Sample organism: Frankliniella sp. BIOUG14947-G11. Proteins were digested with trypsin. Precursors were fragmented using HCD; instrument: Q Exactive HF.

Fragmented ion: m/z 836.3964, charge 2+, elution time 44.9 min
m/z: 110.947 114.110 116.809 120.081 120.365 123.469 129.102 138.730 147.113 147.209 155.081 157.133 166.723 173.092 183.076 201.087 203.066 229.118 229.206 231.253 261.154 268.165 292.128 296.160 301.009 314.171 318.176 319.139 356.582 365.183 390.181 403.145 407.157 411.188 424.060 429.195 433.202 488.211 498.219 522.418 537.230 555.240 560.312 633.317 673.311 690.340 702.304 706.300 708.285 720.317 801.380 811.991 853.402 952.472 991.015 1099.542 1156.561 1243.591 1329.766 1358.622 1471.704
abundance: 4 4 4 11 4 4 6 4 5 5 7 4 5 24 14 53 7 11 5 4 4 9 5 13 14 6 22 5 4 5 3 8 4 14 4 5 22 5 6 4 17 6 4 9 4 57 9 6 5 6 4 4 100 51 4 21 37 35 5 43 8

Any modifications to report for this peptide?
Yes, record lactylation on K11.

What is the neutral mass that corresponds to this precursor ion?
That works out to 1670.778 Da: (m/z − 1.00728) × 2.

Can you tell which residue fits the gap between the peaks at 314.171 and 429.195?
They sit 115.024 apart, and that matches aspartate (D) (residue mass 115.027).

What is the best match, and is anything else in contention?
EAIDSGFVYGK(lac)DGNK
How sure: 0.90

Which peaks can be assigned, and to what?
- 120.081: Imm-F
- 129.102: y1-H2O
- 147.113: y1
- 173.092: a2
- 183.076: b2-H2O
- 201.087: b2
- 203.066: DS internal
- 229.118: ID internal
- 261.154: y2
- 292.128: SGF internal
- 296.160: b3-H2O
- 314.171: b3
- 318.176: y3
- 407.157: DSGF internal
- 411.188: b4-H2O
- 429.195: b4
- 433.202: y4
- 498.219: b5-H2O
- 555.240: b6-H2O
- 633.317: y5
- 673.311: y6-NH3
- 690.340: y6
- 702.304: b7-H2O
- 720.317: b7
- 801.380: b8-H2O
- 853.402: y7
- 952.472: y8
- 1099.542: y9
- 1156.561: y10
- 1243.591: y11
- 1358.622: y12
- 1471.704: y13